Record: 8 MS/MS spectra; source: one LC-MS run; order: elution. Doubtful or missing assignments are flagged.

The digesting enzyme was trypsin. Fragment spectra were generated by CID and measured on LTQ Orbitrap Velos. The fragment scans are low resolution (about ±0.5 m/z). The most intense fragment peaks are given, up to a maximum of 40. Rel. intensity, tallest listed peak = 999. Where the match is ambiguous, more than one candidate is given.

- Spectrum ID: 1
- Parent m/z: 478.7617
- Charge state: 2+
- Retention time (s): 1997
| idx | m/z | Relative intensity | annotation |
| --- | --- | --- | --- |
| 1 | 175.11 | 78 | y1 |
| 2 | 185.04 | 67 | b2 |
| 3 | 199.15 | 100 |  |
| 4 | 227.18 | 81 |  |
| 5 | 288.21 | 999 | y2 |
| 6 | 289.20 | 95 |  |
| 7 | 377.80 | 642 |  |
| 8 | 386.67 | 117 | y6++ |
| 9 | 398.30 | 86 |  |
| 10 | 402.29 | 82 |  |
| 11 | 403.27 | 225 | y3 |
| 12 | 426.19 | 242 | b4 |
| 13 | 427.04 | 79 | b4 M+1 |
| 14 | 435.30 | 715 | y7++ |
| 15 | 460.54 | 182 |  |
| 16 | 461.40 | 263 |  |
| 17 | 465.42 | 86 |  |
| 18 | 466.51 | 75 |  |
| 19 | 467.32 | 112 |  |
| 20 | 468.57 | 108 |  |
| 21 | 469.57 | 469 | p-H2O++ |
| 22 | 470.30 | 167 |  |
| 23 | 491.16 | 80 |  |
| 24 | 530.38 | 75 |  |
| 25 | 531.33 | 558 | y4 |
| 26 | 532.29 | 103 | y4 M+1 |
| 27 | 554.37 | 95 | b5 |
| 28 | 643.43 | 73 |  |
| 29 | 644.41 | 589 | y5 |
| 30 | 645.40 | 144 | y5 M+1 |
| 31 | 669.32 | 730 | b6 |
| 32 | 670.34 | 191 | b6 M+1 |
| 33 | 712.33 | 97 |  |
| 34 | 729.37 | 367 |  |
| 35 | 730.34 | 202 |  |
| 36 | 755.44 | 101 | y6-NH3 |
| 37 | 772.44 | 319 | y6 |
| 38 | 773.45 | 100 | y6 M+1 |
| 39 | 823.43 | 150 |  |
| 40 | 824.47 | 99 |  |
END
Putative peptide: SPQLQN(+0.98)LR
Confidence: likely
Other contenders: SPQLENLR - unlikely
The evidence is split between these peptides.

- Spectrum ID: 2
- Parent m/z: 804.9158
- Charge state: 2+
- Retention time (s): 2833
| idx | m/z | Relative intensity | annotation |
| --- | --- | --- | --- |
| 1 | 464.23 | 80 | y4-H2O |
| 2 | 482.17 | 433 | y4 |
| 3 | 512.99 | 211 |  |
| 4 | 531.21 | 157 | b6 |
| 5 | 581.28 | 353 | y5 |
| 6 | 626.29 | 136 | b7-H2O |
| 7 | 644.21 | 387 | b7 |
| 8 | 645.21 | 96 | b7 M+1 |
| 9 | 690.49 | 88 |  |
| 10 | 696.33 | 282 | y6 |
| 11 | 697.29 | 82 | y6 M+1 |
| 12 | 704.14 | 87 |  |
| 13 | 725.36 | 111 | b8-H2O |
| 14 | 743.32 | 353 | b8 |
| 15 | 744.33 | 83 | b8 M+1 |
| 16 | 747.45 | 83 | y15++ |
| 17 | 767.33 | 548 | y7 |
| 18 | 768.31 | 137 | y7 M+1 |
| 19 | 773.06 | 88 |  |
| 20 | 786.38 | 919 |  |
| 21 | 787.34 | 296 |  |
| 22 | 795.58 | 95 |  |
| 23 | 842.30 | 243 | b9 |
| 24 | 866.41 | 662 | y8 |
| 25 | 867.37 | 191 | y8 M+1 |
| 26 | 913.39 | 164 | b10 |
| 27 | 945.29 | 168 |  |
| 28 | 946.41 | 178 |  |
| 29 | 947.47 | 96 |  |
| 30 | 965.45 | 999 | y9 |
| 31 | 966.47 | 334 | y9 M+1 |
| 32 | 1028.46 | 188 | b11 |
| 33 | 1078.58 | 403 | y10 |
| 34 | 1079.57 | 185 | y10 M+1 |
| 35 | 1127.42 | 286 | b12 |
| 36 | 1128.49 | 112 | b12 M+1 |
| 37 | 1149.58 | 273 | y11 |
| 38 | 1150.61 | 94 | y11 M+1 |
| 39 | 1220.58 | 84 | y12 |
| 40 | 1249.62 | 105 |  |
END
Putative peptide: N(+0.98)GSEAAIVVADVPTHK
Confidence: confident
Other contenders: none in contention
Modifications: deamidation on N1; Mass error: +1.0 ppm; Intensity explained: 76%; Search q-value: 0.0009

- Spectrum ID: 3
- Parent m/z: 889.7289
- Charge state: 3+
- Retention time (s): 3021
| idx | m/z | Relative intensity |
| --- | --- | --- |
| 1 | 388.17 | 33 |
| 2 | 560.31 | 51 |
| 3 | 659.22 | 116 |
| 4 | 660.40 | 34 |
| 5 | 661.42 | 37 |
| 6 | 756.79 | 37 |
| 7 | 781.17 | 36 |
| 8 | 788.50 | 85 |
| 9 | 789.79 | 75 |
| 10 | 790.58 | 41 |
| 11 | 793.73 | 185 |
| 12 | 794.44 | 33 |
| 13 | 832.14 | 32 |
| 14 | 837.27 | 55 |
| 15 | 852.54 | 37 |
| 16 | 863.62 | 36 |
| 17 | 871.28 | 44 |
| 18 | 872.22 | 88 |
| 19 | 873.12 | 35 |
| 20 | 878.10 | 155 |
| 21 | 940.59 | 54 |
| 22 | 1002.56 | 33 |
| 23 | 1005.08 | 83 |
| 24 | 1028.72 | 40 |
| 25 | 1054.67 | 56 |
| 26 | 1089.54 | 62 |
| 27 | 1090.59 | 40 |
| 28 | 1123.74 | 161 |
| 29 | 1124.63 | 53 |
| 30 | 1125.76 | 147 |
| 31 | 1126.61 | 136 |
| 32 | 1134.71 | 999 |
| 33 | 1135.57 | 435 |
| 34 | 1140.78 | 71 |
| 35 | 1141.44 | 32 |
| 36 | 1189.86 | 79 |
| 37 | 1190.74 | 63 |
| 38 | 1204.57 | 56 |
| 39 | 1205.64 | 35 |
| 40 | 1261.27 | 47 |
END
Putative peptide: unidentified

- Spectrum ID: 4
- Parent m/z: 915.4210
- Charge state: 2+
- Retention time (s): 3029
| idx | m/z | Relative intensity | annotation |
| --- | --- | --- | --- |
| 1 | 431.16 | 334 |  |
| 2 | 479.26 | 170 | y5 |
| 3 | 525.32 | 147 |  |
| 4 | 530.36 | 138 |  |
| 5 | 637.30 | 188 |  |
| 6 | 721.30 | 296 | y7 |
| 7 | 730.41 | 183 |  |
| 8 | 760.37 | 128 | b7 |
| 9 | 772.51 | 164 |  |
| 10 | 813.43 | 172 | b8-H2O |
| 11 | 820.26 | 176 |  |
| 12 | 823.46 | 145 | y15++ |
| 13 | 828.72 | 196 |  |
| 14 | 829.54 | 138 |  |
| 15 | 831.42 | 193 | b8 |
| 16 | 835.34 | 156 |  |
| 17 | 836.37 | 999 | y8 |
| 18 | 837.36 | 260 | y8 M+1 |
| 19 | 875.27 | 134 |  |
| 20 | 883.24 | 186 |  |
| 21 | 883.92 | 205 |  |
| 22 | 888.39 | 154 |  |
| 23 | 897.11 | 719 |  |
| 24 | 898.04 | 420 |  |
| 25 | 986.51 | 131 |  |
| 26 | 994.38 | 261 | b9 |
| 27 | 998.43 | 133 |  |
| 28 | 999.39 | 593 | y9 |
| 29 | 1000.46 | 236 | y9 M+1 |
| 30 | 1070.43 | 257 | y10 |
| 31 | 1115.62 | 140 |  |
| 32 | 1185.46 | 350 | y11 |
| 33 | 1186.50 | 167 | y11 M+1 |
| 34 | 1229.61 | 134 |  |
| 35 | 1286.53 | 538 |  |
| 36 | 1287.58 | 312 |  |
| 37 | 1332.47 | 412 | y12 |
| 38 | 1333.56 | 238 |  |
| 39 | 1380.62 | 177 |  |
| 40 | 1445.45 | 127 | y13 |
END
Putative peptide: LAAEIM(+15.99)DAYN(+0.98)NQGGAFK
Confidence: likely
Other contenders: LAAEIM(+15.99)DAYNN(+0.98)QGGAFK - unlikely; LAAEIM(+15.99)DAYNNQ(+0.98)GGAFK - unlikely
The peaks do not settle the modification site.

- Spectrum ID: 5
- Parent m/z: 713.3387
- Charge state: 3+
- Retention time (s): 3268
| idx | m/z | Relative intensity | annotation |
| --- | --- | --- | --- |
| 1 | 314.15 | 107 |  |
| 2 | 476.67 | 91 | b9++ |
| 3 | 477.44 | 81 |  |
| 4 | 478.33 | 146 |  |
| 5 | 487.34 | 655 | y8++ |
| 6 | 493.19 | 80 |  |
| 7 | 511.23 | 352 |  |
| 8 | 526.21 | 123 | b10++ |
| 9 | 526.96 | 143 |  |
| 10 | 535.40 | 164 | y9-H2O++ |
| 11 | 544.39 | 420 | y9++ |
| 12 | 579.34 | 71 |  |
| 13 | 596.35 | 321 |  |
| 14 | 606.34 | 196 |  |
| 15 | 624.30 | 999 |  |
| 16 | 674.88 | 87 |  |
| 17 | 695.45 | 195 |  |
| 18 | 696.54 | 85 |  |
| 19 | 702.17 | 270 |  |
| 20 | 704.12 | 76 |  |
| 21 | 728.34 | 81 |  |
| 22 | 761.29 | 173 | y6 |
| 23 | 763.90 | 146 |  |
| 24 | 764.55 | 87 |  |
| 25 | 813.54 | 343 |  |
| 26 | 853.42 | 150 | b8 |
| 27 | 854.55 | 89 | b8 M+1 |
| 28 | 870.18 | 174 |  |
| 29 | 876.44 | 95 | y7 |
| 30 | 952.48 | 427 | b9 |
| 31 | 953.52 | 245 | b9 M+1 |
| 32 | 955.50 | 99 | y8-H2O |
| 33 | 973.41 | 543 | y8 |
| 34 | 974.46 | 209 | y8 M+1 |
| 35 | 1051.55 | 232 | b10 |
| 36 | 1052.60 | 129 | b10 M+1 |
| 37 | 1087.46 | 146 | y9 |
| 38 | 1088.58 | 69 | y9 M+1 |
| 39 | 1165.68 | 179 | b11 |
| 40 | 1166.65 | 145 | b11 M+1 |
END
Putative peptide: VPAGTTYYVVNPDN(+0.98)DENLR
Confidence: possible
Other contenders: VPAGTTYYVVNPDNDEN(+0.98)LR - possible
The peaks do not settle the modification site.

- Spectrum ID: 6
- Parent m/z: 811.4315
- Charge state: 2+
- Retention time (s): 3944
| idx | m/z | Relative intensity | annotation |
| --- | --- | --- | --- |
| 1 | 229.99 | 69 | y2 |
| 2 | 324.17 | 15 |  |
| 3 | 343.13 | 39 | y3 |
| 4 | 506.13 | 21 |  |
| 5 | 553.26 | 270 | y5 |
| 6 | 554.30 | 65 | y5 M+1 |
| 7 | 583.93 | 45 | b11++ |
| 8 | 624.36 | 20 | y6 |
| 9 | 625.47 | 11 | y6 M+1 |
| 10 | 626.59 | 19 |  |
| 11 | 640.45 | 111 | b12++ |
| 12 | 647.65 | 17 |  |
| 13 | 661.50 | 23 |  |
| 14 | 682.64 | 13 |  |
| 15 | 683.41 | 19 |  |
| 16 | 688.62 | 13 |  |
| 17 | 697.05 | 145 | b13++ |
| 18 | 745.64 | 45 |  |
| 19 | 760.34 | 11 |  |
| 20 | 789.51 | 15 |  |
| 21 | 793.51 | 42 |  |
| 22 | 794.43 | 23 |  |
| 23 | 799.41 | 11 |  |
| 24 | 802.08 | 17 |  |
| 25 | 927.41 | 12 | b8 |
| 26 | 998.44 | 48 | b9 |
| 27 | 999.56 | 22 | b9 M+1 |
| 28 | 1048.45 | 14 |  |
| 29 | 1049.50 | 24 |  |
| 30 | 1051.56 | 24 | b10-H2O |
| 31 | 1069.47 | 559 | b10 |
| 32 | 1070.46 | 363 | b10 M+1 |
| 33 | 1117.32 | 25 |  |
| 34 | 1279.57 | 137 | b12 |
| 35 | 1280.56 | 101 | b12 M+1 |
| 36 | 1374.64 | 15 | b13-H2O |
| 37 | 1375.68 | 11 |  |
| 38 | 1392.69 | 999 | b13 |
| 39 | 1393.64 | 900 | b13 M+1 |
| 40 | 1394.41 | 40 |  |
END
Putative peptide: FVDVIHTDAAPIIPN
Confidence: confident
Other contenders: none in contention
Modifications: none; Mass error: -1.7 ppm; Intensity explained: 90%; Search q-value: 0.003

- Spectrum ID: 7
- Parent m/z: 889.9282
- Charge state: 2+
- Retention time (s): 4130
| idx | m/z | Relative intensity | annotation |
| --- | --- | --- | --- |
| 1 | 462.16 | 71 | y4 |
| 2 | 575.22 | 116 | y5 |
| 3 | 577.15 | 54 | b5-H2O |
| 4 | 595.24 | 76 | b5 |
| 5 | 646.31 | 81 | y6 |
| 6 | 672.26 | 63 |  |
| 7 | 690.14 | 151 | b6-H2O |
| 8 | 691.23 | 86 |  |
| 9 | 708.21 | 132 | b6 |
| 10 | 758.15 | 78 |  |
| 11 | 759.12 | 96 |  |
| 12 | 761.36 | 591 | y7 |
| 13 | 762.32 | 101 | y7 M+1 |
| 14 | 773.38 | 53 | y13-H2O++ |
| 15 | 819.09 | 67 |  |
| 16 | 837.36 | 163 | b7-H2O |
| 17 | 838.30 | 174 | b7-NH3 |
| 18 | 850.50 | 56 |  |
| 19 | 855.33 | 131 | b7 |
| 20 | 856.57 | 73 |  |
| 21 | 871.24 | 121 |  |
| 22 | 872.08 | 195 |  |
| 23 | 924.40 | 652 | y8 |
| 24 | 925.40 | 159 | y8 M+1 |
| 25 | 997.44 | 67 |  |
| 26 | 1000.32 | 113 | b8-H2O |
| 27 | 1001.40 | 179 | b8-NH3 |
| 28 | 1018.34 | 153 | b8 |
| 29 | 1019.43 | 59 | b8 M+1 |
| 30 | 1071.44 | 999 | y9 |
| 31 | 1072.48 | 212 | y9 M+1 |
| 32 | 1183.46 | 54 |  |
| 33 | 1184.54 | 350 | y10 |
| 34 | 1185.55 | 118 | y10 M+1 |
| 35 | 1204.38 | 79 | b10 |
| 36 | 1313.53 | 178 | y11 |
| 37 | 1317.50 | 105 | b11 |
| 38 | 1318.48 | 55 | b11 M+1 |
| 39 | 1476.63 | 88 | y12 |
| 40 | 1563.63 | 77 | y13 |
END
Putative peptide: NTSYEIFYN(+0.98)ALDTVK
Confidence: confident
Other contenders: none in contention
Modifications: deamidation on N9; Mass error: +0.4 ppm; Intensity explained: 85%; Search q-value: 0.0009

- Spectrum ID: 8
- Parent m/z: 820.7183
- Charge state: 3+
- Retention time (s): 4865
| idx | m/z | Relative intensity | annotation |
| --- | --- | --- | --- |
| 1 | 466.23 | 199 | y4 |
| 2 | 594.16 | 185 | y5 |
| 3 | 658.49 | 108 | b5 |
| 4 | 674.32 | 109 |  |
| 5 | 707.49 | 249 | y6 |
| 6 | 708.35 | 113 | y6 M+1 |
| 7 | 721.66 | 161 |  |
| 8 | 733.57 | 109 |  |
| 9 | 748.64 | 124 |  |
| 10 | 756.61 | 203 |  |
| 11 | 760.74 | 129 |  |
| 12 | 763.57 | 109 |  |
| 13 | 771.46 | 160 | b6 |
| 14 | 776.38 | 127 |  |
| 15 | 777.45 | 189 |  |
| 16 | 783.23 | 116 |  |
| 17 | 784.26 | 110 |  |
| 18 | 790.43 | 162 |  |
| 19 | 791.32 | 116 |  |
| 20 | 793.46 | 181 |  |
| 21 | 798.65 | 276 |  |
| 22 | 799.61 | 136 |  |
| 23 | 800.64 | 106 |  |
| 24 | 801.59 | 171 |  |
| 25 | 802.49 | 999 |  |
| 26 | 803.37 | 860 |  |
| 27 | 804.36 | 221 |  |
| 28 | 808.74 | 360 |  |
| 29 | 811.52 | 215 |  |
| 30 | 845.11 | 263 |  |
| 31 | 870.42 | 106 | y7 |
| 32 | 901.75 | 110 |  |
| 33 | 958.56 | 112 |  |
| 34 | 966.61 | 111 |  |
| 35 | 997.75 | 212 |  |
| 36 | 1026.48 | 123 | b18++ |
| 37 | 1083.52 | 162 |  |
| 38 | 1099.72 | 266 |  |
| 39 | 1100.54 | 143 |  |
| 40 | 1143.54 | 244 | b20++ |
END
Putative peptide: FESFFLSSTEAQ(+0.98)QSYLQGFSR
Confidence: possible
Other contenders: FESFFLSSTEAQQ(+0.98)SYLQGFSR - unlikely; FESFFLSSTEAQQSYLQGFSR at M+1 - unlikely